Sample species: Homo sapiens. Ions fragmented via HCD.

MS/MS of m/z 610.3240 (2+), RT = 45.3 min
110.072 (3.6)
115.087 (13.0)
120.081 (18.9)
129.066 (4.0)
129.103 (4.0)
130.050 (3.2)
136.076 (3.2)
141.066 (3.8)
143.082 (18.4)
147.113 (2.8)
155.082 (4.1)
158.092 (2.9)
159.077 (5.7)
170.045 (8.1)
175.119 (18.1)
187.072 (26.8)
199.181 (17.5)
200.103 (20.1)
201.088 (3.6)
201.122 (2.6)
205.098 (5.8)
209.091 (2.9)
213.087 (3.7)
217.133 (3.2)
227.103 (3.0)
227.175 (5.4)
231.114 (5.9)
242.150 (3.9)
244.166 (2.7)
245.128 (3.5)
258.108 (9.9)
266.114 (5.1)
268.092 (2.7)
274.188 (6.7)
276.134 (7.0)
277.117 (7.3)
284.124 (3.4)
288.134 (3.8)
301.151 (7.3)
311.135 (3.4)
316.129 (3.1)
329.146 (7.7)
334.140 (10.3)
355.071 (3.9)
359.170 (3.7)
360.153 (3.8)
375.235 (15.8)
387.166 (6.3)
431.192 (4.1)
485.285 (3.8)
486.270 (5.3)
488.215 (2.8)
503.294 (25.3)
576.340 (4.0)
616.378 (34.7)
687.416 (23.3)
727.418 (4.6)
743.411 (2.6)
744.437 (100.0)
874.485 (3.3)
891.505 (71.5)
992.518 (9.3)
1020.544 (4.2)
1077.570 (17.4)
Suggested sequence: AAGEFGALQTVR
Conf.: very strong, 99%
Elemental formula: C53H86N16O17
Calculated mass: 1218.6357 Da
Precursor error: -1.8 ppm
Share of listed intensity explained: 78%
Backbone bonds with an ion: 10 of 11
Protein match: Arylsulfatase G (ARSG, Q96EG1)
Residues: 413-424
Organism: Homo sapiens
Precursor neutral mass: 1218.633 Da
Residues whose order the peaks leave open: none
Matched peaks: 115.09: a2 | 120.08: imm F | 129.07: internal AG | 143.08: b2 | 158.09: y1-NH3 | 159.08: internal GE-CO | 175.12: y1 | 187.07: internal GE | 200.10: b3 | 201.12: internal TV | 205.10: internal FG | 242.15: internal LQ | 258.11: internal AGE | 274.19: y2 | 276.13: internal FGA | 277.12: internal EF | 301.15: a4 | 311.14: b4-H2O | 316.13: internal GEF-H2O | 329.15: b4 | 334.14: internal GEF | 375.24: y3 | 485.29: y4-H2O | 486.27: y4-NH3 | 503.29: y4 | 616.38: y5 | 687.42: y6 | 744.44: y7 | 874.49: y8-NH3 | 891.51: y8 | 1020.54: y9 | 1077.57: y10